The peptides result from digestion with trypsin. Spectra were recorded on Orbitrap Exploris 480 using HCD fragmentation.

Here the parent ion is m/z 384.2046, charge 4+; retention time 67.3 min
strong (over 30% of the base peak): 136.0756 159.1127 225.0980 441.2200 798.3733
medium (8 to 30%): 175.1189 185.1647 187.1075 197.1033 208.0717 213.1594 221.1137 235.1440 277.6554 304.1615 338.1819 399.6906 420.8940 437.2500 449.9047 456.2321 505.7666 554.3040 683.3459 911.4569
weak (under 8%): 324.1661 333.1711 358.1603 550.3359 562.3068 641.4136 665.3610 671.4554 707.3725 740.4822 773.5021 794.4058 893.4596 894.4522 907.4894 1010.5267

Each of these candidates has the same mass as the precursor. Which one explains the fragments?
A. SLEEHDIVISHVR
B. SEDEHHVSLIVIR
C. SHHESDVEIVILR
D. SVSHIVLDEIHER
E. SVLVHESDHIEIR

Option D. Looking at matched b and y ions, we get 1 for A, 1 for B, 3 for C, 17 for D and 4 for E.

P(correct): 0.99
Annotated peaks: 159.1127: a2+; 175.1189: y1+; 185.1647: int IV-CO; 187.1075: b2+; 197.1033: int SH-CO; 213.1594: int IV; 221.1137: y3++; 225.0980: int SH; 277.6554: y4++; 304.1615: y2+; 324.1661: int VSH; 333.1711: y5-H2O++; 338.1819: int SHI; 358.1603: int LDE; 399.6906: y6++; 420.8940: y10+++; 437.2500: int VSHI; 441.2200: y3+; 449.9047: y11+++; 456.2321: y7++; 505.7666: y8++; 554.3040: y4+; 562.3068: y9++; 683.3459: y5+; 798.3733: y6+; 911.4569: y7+; 1010.5267: y8+